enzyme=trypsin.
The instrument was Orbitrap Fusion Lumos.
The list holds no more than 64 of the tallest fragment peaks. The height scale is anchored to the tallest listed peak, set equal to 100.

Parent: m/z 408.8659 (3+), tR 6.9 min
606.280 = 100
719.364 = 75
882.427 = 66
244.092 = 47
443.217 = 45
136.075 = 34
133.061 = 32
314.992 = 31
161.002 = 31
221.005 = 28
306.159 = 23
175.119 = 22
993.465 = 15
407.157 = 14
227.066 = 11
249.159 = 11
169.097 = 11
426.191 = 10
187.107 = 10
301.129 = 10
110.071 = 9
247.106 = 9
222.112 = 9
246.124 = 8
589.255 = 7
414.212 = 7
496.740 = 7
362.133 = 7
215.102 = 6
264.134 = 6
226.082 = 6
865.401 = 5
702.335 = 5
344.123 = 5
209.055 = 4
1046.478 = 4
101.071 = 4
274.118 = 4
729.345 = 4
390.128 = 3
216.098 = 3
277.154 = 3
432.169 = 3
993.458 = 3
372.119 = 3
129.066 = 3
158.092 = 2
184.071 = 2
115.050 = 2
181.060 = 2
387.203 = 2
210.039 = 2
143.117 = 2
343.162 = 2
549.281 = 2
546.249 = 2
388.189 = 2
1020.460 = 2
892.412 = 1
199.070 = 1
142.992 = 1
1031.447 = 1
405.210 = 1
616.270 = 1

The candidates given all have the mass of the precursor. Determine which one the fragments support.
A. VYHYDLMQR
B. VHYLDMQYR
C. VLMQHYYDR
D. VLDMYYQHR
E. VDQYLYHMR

E, VDQYLYHMR. The counts of b and y ions that match are 1 for A, 1 for B, 2 for C, 1 for D and 9 for E.

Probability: 0.99
What each peak is: y1 (175.119) | y2 (306.159) | y3 (443.217) | y3^2 (222.112) | y4 (606.280) | y5 (719.364) | y6 (882.427) | b2 (215.102) | b3 (343.162) | y1-NH3 (158.092) | y3-NH3 (426.191) | y4-NH3 (589.255) | y5-NH3 (702.335) | y6-NH3 (865.401) | y7-NH3 (993.458) | a2 (187.107) | internal DQ-CO (216.098) | internal DQ (244.092) | internal YL-CO (249.159) | internal YL (277.154) | internal YH (301.129) | internal QYL (405.210) | internal DQY (407.157) | internal LYH (414.212) | internal YHM (432.169) | imm(Q) (101.071) | imm(H) (110.071) | imm(Y) (136.075)